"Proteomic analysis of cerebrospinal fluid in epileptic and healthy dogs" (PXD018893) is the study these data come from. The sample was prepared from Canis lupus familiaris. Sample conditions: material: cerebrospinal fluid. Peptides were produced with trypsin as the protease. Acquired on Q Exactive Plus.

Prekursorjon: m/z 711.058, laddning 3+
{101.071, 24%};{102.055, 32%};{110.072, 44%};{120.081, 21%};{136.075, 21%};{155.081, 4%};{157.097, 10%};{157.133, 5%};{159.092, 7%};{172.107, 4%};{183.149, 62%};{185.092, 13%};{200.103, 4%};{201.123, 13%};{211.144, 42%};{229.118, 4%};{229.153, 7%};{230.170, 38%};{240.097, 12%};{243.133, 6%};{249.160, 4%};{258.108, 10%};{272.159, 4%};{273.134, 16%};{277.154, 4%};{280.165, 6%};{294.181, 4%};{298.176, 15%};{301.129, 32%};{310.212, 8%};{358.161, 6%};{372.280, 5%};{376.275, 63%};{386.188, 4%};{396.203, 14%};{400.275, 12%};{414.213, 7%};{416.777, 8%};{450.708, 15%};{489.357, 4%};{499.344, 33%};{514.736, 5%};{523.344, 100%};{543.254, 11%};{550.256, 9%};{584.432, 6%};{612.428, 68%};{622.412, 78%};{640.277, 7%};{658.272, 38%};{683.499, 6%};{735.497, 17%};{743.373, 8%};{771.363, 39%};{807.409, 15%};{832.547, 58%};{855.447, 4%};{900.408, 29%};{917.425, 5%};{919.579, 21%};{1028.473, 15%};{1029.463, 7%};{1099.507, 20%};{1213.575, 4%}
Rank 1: HYLEDLEQALSPIVFK[TMT6plex]
Posterior probability: 0.99
Monoisotopic mass: 2130.1564 Da; Bond coverage: 13 of 15; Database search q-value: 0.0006; Taxon: Canis lupus; Order not fixed by the main ion series: H1-Y2, D5-L6
Fragment ions:
mz,ion
523.34,y2
622.41,y3
376.28,y1
183.15,internal-PI-CO
832.55,y5
110.07,imm(H)
211.14,internal-PI
771.36,b6
230.17,whole tag
301.13,b2
102.06,imm(E)
900.41,b7
101.07,imm(Q)
136.08,imm(Y)
919.58,y6
120.08,imm(F)
1099.51,b9
735.50,y4
273.13,a2
298.18,internal-LSP
450.71,b7++
1028.47,b8
396.20,b3-H2O
185.09,internal-SP
201.12,internal-LS
240.10,internal-EQ-H2O
543.25,b4
157.10,internal-SP-CO
258.11,internal-EQ
550.26,b9++
743.37,a6
310.21,internal-PIV
416.78,y5++
640.28,b5-H2O
414.21,b3
358.16,internal-LED
243.13,internal-LE
280.17,internal-LSP-H2O
514.74,b8++
172.11,internal-QA-CO
200.10,internal-QA
386.19,b6++
272.16,internal-ALS
229.12,internal-DL
249.16,internal-YL-CO
277.15,internal-YL